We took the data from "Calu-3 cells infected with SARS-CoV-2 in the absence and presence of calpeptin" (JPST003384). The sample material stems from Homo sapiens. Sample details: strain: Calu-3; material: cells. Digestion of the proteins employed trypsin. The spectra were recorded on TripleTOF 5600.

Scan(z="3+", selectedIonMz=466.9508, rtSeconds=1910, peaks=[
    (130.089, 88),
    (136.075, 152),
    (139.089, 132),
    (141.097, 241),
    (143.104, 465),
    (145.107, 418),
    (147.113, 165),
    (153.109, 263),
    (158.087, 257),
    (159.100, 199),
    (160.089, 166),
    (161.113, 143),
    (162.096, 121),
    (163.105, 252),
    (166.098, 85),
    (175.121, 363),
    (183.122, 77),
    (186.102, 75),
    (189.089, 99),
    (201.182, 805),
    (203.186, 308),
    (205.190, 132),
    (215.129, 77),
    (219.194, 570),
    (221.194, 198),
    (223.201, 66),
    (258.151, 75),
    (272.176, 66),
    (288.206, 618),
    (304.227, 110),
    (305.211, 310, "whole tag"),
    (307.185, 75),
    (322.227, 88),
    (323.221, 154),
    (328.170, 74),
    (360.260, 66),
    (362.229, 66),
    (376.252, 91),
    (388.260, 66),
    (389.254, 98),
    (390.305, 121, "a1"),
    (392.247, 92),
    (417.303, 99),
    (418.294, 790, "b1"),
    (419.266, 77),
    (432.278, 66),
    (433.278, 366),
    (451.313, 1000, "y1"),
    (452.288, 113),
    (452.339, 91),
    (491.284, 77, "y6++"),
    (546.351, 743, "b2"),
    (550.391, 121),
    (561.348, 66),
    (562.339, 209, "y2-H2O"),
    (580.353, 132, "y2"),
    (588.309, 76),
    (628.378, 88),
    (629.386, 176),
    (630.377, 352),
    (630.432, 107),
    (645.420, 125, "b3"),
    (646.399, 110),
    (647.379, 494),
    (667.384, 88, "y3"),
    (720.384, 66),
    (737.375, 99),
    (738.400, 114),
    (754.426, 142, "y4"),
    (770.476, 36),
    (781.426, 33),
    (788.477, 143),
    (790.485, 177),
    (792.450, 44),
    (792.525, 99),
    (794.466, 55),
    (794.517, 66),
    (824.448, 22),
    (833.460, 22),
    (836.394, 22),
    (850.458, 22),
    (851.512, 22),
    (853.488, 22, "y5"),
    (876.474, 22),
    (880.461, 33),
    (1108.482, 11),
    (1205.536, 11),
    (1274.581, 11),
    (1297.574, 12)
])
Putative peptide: (+304.21)-IQVSSEK(+304.21) (0.99)
Formula: C47[13C]14H107N15[15N]2O19 | Explained intensity: 25% | Bond coverage: 6 of 6 | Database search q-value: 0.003 | Protein: Cell cycle and apoptosis regulator protein 2 (CCAR2, Q8N163) | Location: 281-287